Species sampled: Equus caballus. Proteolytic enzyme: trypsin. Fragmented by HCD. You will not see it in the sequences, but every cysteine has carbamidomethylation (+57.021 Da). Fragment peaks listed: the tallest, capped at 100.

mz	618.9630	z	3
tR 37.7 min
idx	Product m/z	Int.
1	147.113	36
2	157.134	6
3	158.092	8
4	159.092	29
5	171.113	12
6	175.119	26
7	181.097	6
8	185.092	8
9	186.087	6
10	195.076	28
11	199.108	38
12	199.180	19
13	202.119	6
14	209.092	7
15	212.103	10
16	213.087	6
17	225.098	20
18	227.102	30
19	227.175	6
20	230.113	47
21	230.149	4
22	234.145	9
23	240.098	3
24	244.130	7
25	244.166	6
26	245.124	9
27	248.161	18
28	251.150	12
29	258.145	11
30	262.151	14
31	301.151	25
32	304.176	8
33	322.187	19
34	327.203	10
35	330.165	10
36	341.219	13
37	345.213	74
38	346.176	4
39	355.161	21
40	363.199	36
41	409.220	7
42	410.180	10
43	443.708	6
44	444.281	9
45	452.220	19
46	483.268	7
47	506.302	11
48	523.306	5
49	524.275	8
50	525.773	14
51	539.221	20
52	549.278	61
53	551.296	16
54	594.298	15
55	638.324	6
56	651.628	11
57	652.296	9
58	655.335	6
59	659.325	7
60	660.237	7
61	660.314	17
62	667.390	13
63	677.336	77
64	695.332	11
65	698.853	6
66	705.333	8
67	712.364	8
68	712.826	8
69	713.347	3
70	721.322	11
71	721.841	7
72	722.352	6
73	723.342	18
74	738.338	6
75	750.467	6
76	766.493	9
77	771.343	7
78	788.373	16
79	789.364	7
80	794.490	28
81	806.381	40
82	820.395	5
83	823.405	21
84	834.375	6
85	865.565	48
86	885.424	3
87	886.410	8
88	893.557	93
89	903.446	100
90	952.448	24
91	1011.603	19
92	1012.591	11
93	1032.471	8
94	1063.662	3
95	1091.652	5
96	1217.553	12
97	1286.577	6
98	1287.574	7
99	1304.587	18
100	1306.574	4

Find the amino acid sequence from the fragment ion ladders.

The precursor, m/z 618.9630 with charge state 3+, has neutral mass 1853.867 Da.

The y series is read from the C-terminus and starts from water plus a proton (19.018):
y1 175.119: +156.101 = R
y2 262.151: +87.032 = S
y3 363.199: +101.048 = T
y4 549.278: +186.079 = W
y5 677.336: +128.058 = Q
y6 806.381: +129.045 = E
y8 1032.471: +226.090 = tentatively E + P, order unknown
y10 1217.553: +185.082 = tentatively A + N, or G + Q, order unknown
y11 1304.587: +87.034 = S
Gap from the last y ion to MH+: 550.29 = a gap of unknown composition

Take a proton (1.007) as the start and read the b series from the N-terminus:
b2 230.113: +229.106 = tentatively Q + T, order unknown
b3 301.151: +71.038 = A
b5 551.296: +250.145 = tentatively H + L/I, order unknown
b6 638.324: +87.028 = S
b8 823.405: +185.081 = tentatively A + N, or G + Q, order unknown
b9 952.448: +129.043 = E

b 952.448 plus y 806.381 differs from the neutral mass plus two protons by 97.05 = P

The steps fix <229.106>A<250.145>S<185.081>EPEQWTSR, where a mass stands for residues that they leave open.

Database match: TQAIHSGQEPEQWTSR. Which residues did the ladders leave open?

229.106 Da is TQ, whose residues add up to 229.106.
250.145 Da is IH, whose residues add up to 250.143.
185.081 Da is GQ, whose residues add up to 185.080.
Its calculated mass is 1853.866 Da, and the precursor gives 1853.867.

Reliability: 99%
Fragment annotation:
mz,ion
158.092,y1-17
159.092,imm(W)
175.119,y1
186.087,int. GQ
199.108,int. EP-28
202.119,a2
209.092,int. EP-18
212.103,b2-18
213.087,b2-17
225.098,int. HS
227.102,int. EP
230.113,b2
245.124,y2-17
251.150,int. IH
262.151,y2
301.151,b3
322.187,int. AIH
330.165,y5-18^2
355.161,int. QEP
363.199,y3
409.220,int. AIHS
410.180,int. HSGQ
443.708,y7-17^2
452.220,y7^2
549.278,y4
551.296,b5
638.324,b6
659.325,y5-18
660.314,y5-17
677.336,y5
721.322,y12^2
738.338,b13-17^2
788.373,y6-18
806.381,y6
823.405,b8
885.424,y7-18
886.410,y7-17
952.448,b9
1032.471,y8
1217.553,y10
1286.577,y11-18
1287.574,y11-18+i
1304.587,y11